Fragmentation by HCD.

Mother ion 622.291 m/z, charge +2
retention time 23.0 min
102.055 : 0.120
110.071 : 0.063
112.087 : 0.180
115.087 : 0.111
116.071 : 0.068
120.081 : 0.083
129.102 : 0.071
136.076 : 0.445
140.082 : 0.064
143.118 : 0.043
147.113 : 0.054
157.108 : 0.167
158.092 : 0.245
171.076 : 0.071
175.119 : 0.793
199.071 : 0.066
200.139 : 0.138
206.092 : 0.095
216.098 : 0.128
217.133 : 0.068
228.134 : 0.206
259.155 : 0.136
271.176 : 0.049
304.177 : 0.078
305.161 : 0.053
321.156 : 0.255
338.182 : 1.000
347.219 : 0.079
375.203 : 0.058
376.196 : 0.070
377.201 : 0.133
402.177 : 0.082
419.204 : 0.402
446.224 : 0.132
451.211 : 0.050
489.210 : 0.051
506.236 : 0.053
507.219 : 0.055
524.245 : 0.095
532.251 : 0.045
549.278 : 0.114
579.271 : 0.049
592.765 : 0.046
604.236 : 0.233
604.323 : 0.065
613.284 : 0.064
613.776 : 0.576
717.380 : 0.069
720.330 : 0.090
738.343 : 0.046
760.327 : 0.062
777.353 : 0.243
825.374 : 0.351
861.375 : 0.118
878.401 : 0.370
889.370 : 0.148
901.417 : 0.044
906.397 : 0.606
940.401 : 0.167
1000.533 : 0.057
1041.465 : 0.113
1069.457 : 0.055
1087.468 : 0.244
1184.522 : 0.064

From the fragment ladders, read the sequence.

At charge 2+, a precursor m/z of 622.291 gives a neutral mass of 1242.567 Da.

y series, read from the C-terminus, starting from water plus a proton (19.018):
y1 175.119: +156.101 = R
y2 338.182: +163.063 = Y
y? 524.245: +186.063 = perhaps W, or A + D, or E + G (order unknown)
y? 738.343: +214.098 = perhaps D + V (order unknown)
y? 825.374: +87.031 = S
y? 940.401: +115.027 = D
y? 1087.468: +147.067 = F
Taking the last y ion from MH+ leaves 156.11 = R

b-ion ladder, read starting at the N-terminus, from a single proton (1.007):
b2 304.177: +303.170 = perhaps F + R (order unknown)
b3 419.204: +115.027 = D
b4 506.236: +87.032 = S
b6 720.330: +214.094 = perhaps D + V (order unknown)
b7 777.353: +57.023 = G
b8 906.397: +129.044 = E
b9 1069.457: +163.060 = Y
Last b -> MH+ - H2O (whole peptide): 156.11 = R

Combined: RFDS[gap 214.094]GEYR. These steps give only the mass of each gap.

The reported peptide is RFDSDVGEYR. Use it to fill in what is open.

DV weighs 214.095, for the gap of 214.094.
Calculated mass 1242.563 Da; observed 1242.567 Da.

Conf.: 0.99
Peak identities:
102.055: imm. E
112.087: imm. R-17
120.081: imm. F
136.076: imm. Y
157.108: y1-18
158.092: y1-17
175.119: y1
304.177: b2
321.156: y2-17
338.182: y2
402.177: b3-17
419.204: b3
489.210: b4-17
506.236: b4
507.219: y4-17
524.245: y4
604.236: b5-17
613.284: parent-18^2
613.776: parent-17^2
720.330: b6
738.343: y6
760.327: b7-17
777.353: b7
825.374: y7
878.401: a8
889.370: b8-17
906.397: b8
940.401: y8
1041.465: a9
1069.457: b9
1087.468: y9